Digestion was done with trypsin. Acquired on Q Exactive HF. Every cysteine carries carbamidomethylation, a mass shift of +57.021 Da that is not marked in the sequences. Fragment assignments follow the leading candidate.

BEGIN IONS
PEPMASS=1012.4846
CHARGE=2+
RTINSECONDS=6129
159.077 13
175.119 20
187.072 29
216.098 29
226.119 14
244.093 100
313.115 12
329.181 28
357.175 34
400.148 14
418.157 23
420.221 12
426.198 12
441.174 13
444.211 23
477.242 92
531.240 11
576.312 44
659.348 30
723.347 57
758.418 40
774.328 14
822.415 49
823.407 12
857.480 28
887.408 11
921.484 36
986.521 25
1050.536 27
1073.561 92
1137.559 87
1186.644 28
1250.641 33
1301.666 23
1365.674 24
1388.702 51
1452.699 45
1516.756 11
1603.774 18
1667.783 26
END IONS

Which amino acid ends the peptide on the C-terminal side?
Residue: arginine (R).

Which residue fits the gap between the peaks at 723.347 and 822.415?
Here the gap is 99.068, a match for valine (V) with its residue mass of 99.068.

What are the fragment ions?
[(175.119, "y1 +R"), (420.221, "y4 +GST"), (477.242, "y5 +G"), (576.312, "y6 +V"), (723.347, "y7 +M[Oxidation]"), (822.415, "y8 +V"), (921.484, "y9 +V"), (1050.536, "y10 +E"), (1137.559, "y11 +S"), (1250.641, "y12 +I"), (1365.674, "y13 +D"), (1452.699, "y14 +S"), (1667.783, "y16 +SQ"), (187.072, "b2 +DA"), (244.093, "b3 +G"), (357.175, "b4 +L"), (444.211, "b5 +S"), (774.328, "b8 +QSD"), (887.408, "b9 +I"), (659.348, "y7-CH4SO"), (758.418, "y8-CH4SO"), (857.480, "y9-CH4SO"), (986.521, "y10-CH4SO"), (1073.561, "y11-CH4SO"), (1186.644, "y12-CH4SO"), (1301.666, "y13-CH4SO"), (1388.702, "y14-CH4SO"), (1516.756, "y15-CH4SO"), (426.198, "b5-H2O"), (159.077, "a2"), (216.098, "a3"), (329.181, "a4"), (418.157, "SQSD internal")]

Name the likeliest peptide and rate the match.
DAGLSQSDISEVVM[Oxidation]VGGSTR (0.99)

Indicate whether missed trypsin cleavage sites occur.
The peptide contains none.

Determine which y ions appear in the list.
y1, y4, y5, y6, y7, y8, y9, y10, y11, y12, y13, y14 and y16.